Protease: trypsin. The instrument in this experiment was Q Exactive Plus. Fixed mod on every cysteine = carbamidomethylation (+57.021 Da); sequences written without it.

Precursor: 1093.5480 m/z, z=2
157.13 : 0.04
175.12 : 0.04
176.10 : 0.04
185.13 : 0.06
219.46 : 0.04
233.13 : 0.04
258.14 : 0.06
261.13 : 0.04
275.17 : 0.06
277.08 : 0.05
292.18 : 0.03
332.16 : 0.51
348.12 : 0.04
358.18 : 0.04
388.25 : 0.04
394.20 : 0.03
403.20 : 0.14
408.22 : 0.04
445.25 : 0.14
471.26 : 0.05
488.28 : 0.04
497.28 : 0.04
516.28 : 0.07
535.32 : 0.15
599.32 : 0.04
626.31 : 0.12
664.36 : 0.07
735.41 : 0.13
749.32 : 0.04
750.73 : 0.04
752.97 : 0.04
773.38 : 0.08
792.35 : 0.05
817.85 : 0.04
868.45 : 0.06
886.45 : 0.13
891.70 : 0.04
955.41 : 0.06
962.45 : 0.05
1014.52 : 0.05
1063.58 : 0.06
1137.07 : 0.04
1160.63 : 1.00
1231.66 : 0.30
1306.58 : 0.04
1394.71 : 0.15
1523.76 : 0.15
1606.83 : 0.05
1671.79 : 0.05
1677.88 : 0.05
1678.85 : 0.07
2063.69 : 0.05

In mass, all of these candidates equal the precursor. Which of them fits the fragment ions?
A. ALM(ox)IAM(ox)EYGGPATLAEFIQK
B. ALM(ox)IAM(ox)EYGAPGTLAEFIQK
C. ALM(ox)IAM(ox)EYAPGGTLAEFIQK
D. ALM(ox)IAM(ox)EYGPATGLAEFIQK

It's C: ALM(ox)IAM(ox)EYAPGGTLAEFIQK.

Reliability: confident
Interpreted peaks:
275.17,y2+
388.25,y3+
535.32,y4+
664.36,y5+
735.41,y6+
1063.58,y10+
1160.63,y11+
1231.66,y12+
1394.71,y13+
1523.76,y14+
185.13,b2+
332.16,b3+
445.25,b4+
516.28,b5+
792.35,b7+
258.14,y2-NH3+
599.32,b6-CH4SO+
962.45,b9-CH4SO+
157.13,a2+
488.28,a5+
233.13,int LM(ox)-CO
261.13,int LM(ox)
277.08,int M(ox)E
348.12,int AM(ox)E